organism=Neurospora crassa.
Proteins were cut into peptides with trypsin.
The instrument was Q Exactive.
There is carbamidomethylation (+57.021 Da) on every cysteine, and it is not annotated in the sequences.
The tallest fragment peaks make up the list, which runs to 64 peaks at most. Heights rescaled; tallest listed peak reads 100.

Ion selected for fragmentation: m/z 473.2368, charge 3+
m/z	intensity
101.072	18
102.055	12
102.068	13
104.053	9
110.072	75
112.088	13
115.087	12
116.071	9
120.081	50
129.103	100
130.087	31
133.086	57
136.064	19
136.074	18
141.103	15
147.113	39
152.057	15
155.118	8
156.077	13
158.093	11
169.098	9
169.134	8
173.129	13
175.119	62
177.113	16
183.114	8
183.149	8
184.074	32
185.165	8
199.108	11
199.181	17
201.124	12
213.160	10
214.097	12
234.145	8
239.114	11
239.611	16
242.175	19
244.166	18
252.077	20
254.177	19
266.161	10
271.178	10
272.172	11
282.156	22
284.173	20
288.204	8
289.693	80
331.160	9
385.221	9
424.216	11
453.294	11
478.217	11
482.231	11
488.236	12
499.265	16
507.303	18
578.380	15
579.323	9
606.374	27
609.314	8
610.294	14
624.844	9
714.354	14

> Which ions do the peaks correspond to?
147.113 (y1 +K), 284.173 (y2 +H), 385.221 (y3 +T), 499.265 (y4 +N), 714.354 (y6 +SQ), 169.098 (b2 +AP), 129.103 (y1-H2O), 130.087 (y1-NH3), 266.161 (y2-H2O), 609.314 (y5-H2O), 610.294 (y5-NH3), 624.844 (y11-H3PO4++), 507.303 (b5-H3PO4), 606.374 (b6-H3PO4), 141.103 (a2), 101.072 (immonium Q), 110.072 (immonium H), 112.088 (immonium R-NH3)

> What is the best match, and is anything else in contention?
APRLS[Phospho]VSQNTHK (99%)

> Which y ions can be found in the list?
y1, y2, y3, y4 and y6.